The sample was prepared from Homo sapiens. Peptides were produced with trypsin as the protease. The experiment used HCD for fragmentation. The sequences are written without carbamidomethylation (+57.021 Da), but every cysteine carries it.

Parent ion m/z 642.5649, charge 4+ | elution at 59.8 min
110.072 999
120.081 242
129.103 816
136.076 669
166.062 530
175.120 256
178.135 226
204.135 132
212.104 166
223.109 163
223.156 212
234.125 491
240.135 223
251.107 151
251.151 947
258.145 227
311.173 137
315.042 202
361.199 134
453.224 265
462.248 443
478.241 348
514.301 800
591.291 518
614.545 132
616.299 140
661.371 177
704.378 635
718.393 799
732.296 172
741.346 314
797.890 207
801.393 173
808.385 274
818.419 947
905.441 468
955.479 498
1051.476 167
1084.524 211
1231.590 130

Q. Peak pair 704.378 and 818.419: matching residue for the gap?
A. Observed difference: 114.041. Matching residue: asparagine (N). Residue mass: 114.043.

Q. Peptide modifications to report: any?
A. None to report.

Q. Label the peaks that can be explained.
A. 110.07 -> imm(H) | 120.08 -> imm(F) | 136.08 -> imm(Y) | 175.12 -> y1 | 223.16 -> a2 | 240.14 -> EK-18 internal | 251.15 -> b2 | 258.15 -> EK internal | 361.20 -> y2 | 462.25 -> y3 | 478.24 -> y7(2+) | 591.29 -> y4 | 616.30 -> y9(2+) | 704.38 -> y5 | 741.35 -> y11(2+) | 797.89 -> y12(2+) | 801.39 -> y6-17 | 818.42 -> y6 | 955.48 -> y7 | 1084.52 -> y8 | 1231.59 -> y9

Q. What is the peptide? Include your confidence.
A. {"IHGAYSSEKLSYFEHNLETWR": "99%"}

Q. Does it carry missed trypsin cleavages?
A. 1: after K9.